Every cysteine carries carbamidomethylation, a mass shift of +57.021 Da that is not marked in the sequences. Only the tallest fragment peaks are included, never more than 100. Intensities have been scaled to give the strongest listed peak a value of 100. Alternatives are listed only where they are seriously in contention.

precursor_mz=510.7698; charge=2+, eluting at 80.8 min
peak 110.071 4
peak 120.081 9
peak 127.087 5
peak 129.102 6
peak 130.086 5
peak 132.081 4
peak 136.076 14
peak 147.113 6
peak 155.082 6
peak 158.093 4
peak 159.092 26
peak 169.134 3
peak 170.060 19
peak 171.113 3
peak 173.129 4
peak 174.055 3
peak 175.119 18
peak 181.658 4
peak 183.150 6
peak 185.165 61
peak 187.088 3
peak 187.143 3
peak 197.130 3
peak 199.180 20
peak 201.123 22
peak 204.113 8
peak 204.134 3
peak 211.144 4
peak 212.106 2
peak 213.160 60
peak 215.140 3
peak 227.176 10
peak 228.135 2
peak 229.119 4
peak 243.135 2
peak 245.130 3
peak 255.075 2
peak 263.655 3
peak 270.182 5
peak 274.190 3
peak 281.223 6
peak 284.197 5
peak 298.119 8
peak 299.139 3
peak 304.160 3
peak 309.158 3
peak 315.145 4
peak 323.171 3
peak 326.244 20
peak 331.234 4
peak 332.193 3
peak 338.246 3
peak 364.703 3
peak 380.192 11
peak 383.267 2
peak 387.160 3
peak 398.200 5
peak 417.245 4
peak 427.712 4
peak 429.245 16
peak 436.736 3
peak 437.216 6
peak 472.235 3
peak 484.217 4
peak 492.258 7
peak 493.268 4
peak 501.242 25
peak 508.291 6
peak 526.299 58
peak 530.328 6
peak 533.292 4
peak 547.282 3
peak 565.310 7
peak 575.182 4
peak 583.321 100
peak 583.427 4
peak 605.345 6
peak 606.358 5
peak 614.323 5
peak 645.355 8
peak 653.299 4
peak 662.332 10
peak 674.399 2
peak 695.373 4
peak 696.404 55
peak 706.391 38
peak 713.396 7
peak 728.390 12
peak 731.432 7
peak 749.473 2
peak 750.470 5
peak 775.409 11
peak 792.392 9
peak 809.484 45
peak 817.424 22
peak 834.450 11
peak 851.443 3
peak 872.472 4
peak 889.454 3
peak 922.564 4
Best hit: WQTLSMVR - high, 90%
Monoisotopic mass: 1019.5222 Da | Precursor error: +2.8 ppm | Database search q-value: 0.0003 | Taxon: Mycobacterium tuberculosis | Order not fixed by the main ion series: S5-M6
Identified fragments:
175.119 → y1
274.190 → y2
492.258 → y4
605.345 → y5
706.391 → y6
834.450 → y7
315.145 → b2
158.093 → y1-NH3
817.424 → y7-NH3
298.119 → b2-NH3
159.092 → immonium W
Looks chimeric with: VLLLGPPGAGK, 2+, precursor 511.32. Ions: y1 147.113, y2 204.134, b2 213.160, b3 326.244, y4 332.193, y5 429.245, y6 526.299, y7 583.321, y8 696.404, y9 809.484

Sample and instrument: Species of origin: Mycobacterium tuberculosis H37Rv. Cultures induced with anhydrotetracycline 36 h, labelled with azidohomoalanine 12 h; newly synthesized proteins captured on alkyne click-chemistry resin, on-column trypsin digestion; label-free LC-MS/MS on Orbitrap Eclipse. Proteins were digested with trypsin. Spectrometer: Orbitrap Eclipse.